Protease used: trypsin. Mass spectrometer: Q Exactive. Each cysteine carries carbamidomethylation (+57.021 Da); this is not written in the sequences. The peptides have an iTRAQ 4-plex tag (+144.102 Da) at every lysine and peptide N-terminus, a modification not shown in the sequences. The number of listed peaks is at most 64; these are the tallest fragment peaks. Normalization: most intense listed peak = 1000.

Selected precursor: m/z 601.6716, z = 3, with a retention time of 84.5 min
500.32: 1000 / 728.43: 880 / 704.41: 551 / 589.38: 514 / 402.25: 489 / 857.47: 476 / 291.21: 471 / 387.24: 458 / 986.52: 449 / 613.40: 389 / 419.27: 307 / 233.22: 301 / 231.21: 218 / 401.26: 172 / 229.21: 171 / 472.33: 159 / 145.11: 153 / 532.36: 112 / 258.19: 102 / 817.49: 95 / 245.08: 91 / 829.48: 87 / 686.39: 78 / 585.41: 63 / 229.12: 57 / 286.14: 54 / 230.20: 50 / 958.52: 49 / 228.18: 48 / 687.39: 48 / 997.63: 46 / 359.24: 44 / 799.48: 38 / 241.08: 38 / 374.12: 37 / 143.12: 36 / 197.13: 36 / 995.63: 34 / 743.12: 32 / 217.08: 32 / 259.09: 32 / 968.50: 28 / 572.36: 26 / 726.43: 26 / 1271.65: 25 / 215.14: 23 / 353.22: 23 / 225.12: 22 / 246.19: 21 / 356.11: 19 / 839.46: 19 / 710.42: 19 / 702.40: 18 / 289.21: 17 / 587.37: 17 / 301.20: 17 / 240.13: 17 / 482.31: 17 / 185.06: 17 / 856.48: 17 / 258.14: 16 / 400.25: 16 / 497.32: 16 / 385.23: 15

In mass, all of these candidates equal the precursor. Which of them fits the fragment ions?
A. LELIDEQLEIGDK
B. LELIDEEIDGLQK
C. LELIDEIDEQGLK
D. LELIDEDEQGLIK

B - LELIDEEIDGLQK. A count of matched b and y ions gives 7 for A, 14 for B, 8 for C and 7 for D.

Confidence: 99%
Peak labels:
b3 500.32
b5 728.43
y5 704.41
y4 589.38
y2-NH3 402.25
b6 857.47
y1 291.21
b2 387.24
b7 986.52
b4 613.40
y2 419.27
y2-H2O 401.26
a3 472.33
intact tag 145.11
y3 532.36
b1 258.19
y6 817.49
DE internal 245.08
a6 829.48
y5-H2O 686.39
a4 585.41
ID internal 229.12
IDG internal 286.14
a1 230.20
a7 958.52
a2 359.24
y6-H2O 799.48
EE-H2O internal 241.08
DEE internal 374.12
DE-CO internal 217.08
EE internal 259.09
b7-H2O 968.50
y4-NH3 572.36
b10 1271.65
DEE-H2O internal 356.11
b6-H2O 839.46
b5-H2O 710.42
b3-H2O 482.31
y6-H2O 2+ 400.25